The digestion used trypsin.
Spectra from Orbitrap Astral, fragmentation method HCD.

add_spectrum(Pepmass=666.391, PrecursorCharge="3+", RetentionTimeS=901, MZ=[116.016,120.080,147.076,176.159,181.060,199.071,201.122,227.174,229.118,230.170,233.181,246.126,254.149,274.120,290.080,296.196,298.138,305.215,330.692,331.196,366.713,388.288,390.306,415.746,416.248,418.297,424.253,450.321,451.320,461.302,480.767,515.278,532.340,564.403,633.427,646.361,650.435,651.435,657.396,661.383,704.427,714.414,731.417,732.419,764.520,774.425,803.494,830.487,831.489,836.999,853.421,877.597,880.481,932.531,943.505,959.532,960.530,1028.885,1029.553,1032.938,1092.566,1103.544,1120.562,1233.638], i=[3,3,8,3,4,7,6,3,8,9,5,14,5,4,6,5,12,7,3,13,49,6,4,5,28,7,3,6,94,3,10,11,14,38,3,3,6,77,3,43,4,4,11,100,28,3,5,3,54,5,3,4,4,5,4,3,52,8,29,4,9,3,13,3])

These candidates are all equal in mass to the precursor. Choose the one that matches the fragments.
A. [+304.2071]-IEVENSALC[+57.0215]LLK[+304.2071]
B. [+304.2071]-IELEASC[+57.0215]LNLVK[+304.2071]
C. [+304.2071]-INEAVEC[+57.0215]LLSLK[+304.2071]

The answer is C. b and y ions that find a matching peak: 3 for A, 2 for B and 13 for C.

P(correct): 0.99
Peak annotations: 201.122 (int(LS)), 227.174 (int(LL)), 229.118 (int(VE)), 246.126 (int(C[+57.0215]L-CO)), 274.120 (int(C[+57.0215]L)), 290.080 (int(EC[+57.0215])), 305.215 (whole tag), 390.306 (a1+), 418.297 (b1+), 451.320 (y1+), 532.340 (b2+), 564.403 (y2+), 633.427 (y3-H2O+), 651.435 (y3+), 661.383 (b3+), 704.427 (a4+), 714.414 (b4-H2O+), 732.419 (b4+), 764.520 (y4+), 803.494 (a5+), 831.489 (b5+), 877.597 (y5+), 932.531 (a6+), 943.505 (b6-NH3+), 960.530 (b6+), 1092.566 (a7+), 1103.544 (b7-NH3+), 1120.562 (b7+), 1233.638 (b8+)